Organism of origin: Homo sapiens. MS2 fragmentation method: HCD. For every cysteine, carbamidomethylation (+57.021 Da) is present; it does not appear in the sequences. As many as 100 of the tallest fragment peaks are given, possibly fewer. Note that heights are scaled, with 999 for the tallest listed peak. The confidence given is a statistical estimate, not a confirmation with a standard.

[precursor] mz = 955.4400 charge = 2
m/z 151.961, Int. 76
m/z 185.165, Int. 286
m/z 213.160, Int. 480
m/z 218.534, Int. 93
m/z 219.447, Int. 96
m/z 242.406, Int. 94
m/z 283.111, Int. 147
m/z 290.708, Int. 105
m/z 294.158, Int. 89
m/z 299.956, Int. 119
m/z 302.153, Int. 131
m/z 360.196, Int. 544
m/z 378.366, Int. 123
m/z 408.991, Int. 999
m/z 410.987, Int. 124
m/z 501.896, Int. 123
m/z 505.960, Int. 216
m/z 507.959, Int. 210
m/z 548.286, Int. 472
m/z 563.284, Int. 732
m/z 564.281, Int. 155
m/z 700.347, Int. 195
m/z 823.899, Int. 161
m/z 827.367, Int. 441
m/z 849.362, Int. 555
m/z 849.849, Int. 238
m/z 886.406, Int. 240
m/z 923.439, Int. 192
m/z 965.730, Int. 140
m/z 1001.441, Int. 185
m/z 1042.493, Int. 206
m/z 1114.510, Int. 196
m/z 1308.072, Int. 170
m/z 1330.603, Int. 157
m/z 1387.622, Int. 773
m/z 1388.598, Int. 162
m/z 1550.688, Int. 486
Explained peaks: {"y5": 563.284, "y6": 700.347, "y8": 886.406, "y9": 1001.441, "y10": 1114.510, "y12": 1330.603, "y13": 1387.622, "y14": 1550.688, "y15^2": 849.362, "b2": 213.160, "b3": 360.196, "a2": 185.165, "precursor-64^2": 923.439, "int(PGF)": 302.153}
Best match: VLM[Oxidation]YGSELDADHPGFKD, very strong
Mods: oxidation on M3; Monoisotopic mass: 1908.8564 Da; Precursor error: +4.7 ppm; Matched intensity: 52%; Backbone bonds with an ion: 9 of 16; Residues whose order the peaks leave open: V1-L2, S6-E7, A10-D11, P13-D17